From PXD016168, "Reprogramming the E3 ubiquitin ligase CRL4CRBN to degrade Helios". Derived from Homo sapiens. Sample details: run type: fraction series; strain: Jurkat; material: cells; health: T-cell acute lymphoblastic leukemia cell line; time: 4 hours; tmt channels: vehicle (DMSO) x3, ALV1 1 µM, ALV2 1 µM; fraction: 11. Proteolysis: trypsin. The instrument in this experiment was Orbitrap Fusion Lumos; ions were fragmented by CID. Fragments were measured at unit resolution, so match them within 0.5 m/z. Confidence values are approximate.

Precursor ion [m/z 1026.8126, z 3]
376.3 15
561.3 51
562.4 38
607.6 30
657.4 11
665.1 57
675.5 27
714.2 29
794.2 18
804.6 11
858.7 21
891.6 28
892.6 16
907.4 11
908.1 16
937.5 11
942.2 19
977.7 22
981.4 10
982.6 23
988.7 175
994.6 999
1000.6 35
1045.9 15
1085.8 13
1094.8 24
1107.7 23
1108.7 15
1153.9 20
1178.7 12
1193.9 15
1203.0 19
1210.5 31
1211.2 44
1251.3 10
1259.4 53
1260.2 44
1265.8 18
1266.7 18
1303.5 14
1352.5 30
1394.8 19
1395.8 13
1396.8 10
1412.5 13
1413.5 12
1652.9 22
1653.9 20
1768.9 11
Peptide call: (tmt)-SEDSLLRNS(ph)DEEESASESELWK(tmt)
Match confidence: about even, 60%
Competing matches: (tmt)-SEDS(ph)LLRNSDEEESASESELWK(tmt), less likely, 35%
The site of the modification is ambiguous.
From protein: Protein FRA10AC1 (FRA10AC1, Q70Z53) | Residues: 270-291 | Measured neutral mass: 3077.416 Da
Interpreted peaks for the first candidate:
675.5: y3 +LWK(tmt)
804.6: y4 +E
891.6: y5 +S
1107.7: y7 +SE
1178.7: y8 +A
1265.8: y9 +S
1394.8: y10 +E
1652.9: y12 +EE
561.3: b3 +(tmt)-SED
714.2: b10++
607.6: b9-H3PO4++
665.1: b10-H3PO4++
858.7: b13-H3PO4++
977.7: b15-H2O++
1153.9: b19-H3PO4++
994.6: precursor-H3PO4+++
892.6: y5 M+1
1108.7: y7 M+1
1395.8: y10 M+1
1653.9: y12 M+1